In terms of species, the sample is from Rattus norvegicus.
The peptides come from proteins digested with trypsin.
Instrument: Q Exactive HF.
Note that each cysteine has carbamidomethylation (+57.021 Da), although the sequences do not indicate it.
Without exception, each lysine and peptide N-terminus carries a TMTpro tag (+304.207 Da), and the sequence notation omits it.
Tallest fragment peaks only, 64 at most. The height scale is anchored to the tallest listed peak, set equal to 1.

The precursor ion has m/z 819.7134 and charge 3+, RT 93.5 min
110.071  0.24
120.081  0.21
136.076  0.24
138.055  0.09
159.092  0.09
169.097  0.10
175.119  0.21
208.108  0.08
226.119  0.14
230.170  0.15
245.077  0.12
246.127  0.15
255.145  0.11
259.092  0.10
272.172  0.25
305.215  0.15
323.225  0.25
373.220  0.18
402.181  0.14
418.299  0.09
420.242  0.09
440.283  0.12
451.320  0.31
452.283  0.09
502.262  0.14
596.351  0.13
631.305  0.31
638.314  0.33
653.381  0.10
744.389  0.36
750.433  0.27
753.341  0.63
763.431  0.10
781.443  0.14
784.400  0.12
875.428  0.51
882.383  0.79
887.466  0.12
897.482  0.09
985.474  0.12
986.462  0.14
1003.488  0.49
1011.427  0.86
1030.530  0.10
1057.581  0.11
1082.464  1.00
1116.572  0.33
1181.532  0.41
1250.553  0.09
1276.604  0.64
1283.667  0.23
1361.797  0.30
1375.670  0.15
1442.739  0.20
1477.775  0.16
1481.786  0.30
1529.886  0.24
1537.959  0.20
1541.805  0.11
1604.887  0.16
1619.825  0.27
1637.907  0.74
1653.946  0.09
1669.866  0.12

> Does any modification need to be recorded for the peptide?
None to report.

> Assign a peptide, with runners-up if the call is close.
{"DSMDEEAVCLQMLEETPR": 0.99}

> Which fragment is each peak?
y_1 175.119 | y_2 272.172 | y_3 373.220 | y_4 502.262 | y_5 631.305 | y_6 744.389 | y_7 875.428 | y_8 1003.488 | y_9 1116.572 | y_10 1276.604 | y_11 1375.670 | b_1 420.242 | b_3 638.314 | b_4 753.341 | b_5 882.383 | b_6 1011.427 | b_7 1082.464 | b_8 1181.532 | y_2-NH3 255.145 | y_8-H2O 985.474 | y_8-NH3 986.462 | int(DE) 245.077 | int(EE) 259.092 | int(CLQ) 402.181 | intact tag 305.215